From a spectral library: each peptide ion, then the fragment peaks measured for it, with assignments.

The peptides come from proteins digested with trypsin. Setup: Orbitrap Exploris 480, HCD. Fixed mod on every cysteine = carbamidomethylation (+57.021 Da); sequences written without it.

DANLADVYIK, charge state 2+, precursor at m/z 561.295
110.071: 147
120.081: 538
127.087: 127
129.102: 999 <y1-H2O+>
130.086: 168 <y1-NH3+>
136.076: 546 <Imm-Y>
143.118: 199
147.113: 359 <y1+>
155.081: 113
159.076: 314 <a2+>
159.091: 284
169.097: 131
171.113: 106
173.128: 115
175.119: 246
184.108: 108
185.165: 102
187.071: 199 <b2+>
187.108: 193
195.077: 98
199.180: 104
200.139: 111
201.124: 112
203.121: 303
204.135: 198
215.103: 95
217.134: 184
219.116: 175
221.129: 98
226.119: 97
231.116: 107
244.130: 120
255.113: 115
260.197: 107 <y2+>
261.156: 724
272.176: 269
274.635: 126
275.172: 178
300.172: 140
301.115: 170 <b3+>
346.209: 158
374.240: 144
379.209: 369
530.331: 114
531.333: 141
543.272: 117
547.319: 150
565.288: 714
637.354: 142 <y5+>
660.374: 153
662.328: 140
664.356: 205
665.855: 133
708.392: 242 <y6+>
760.421: 158
761.423: 324
777.356: 180
827.420: 186
856.403: 132
873.473: 116
890.437: 211
908.488: 127
956.461: 211
1085.504: 323
Match probability: 99%

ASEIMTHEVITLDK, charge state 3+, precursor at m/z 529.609
110.071: 482 <Imm-H>
113.071: 140
120.081: 367
129.102: 999 <y1-H2O+>
130.086: 449 <y1-NH3+>
131.081: 373 <a2+>
136.076: 703
141.066: 121 <b2-H2O+>
143.118: 159
147.113: 664 <y1+>
159.076: 248 <b2+>
159.091: 125
169.133: 111
173.128: 179
175.119: 597
187.144: 99
189.087: 134
197.129: 174
199.181: 261
201.124: 217
215.139: 389
217.082: 201
217.136: 102
226.119: 222
229.118: 96
243.134: 227
260.197: 142
262.140: 272 <y2+>
270.109: 135 <b3-H2O+>
271.177: 220
288.203: 964
330.166: 94 <int(SEI)>
375.224: 109 <y3+>
472.277: 196
476.272: 200 <y4+>
477.767: 286 <y8++>
488.210: 310
512.318: 95
513.309: 125
522.274: 111
525.314: 97
545.332: 191
560.316: 175
580.302: 91
589.357: 123 <y5+>
593.811: 207 <y10++>
601.294: 192
650.353: 148 <y11++>
650.850: 209 <y11++ isotope>
658.415: 156
688.326: 132
688.423: 137 <y6+>
705.869: 96 <y12-H2O++>
711.348: 95
746.394: 108
757.417: 95
758.405: 99
802.367: 183
817.464: 247 <y7+>
819.393: 92
830.463: 171
954.528: 188 <y8+>
1055.574: 158 <y9+>
1186.615: 101 <y10+>
Match probability: 99%

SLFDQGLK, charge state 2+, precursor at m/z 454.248
110.071: 54
120.081: 403 <Imm-F>
128.107: 25
129.102: 205 <y1-H2O+>
130.086: 123 <y1-NH3+>
136.076: 64
141.102: 90
143.118: 20 <int(GL-CO)>
147.113: 199 <y1+>
155.118: 19
169.097: 28
169.133: 48
171.113: 49 <int(GL)>
173.128: 999 <a2+>
175.119: 55
185.127: 28
185.165: 32
186.087: 24 <int(QG)>
186.124: 23
197.128: 24
199.108: 80
201.123: 167 <b2+>
204.135: 47
207.112: 18
219.149: 85
227.103: 58
233.165: 30
234.145: 22
242.187: 21 <y2-H2O+>
244.093: 18 <int(DQ)>
247.144: 24
260.197: 96 <y2+>
261.668: 17
263.103: 22 <int(FD)>
299.170: 31 <int(QGL)>
301.114: 38 <int(DQG)>
317.218: 75 <y3+>
321.177: 49
329.109: 24
330.181: 21 <b3-H2O+>
376.187: 20 <int(LFD)>
417.743: 147
427.266: 27 <y4-H2O+>
428.249: 88 <y4-NH3+>
434.259: 29
445.277: 103 <y4+>
448.183: 73 <int(FDQG)>
458.138: 23
458.211: 23
459.222: 20
460.224: 27
461.237: 28
533.270: 49
549.288: 47
560.303: 152 <y5+>
607.380: 26
608.306: 96
608.383: 71
662.371: 90
707.372: 555 <y6+>
736.423: 27
737.426: 114
809.440: 25
834.475: 28
Match probability: 99%